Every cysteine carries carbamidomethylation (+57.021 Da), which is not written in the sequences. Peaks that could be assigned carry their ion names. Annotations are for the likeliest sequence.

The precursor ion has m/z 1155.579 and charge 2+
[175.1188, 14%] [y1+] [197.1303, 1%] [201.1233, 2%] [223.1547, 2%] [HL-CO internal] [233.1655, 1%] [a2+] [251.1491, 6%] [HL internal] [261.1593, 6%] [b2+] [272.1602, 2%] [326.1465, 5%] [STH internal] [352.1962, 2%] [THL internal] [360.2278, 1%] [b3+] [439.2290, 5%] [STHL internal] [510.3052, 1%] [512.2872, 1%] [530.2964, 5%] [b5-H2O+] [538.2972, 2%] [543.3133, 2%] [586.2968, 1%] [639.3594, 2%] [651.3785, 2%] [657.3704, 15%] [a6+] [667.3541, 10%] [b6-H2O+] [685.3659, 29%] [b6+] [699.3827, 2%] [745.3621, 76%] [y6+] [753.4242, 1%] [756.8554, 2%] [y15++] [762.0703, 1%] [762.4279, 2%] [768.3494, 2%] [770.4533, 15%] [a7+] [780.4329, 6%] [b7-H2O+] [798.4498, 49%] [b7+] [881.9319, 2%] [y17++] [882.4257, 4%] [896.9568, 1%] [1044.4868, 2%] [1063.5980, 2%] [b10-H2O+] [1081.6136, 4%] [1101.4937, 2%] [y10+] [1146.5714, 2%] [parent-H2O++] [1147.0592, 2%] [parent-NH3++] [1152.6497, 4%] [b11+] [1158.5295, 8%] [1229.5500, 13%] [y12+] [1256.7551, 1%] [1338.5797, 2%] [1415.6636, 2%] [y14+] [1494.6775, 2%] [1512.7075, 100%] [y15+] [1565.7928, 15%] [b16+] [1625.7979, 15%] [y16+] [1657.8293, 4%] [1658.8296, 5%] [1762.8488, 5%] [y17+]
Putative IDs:
* LFVSTHLPSVAGGPSDPATWDR, 99%
Elemental formula: C104H156N28O32
Matched intensity: 87%
Bonds covered: 11 of 21
Source protein: Aromatic amino acid hydroxylase, biopterin-dependent (MXAN_5127, Q1D242)
Organism: Myxococcus xanthus
Order taken from the database: L1-F2, S4-T5, S9-V10, G13-D16, P17-D21

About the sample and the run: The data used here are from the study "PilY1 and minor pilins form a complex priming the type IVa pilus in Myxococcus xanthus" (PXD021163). Sampled organism(s): Myxococcus xanthus DK 1622. Sample conditions: strain: DK1622 derivative. Digestion enzyme: trypsin. The measurements were made on Q Exactive.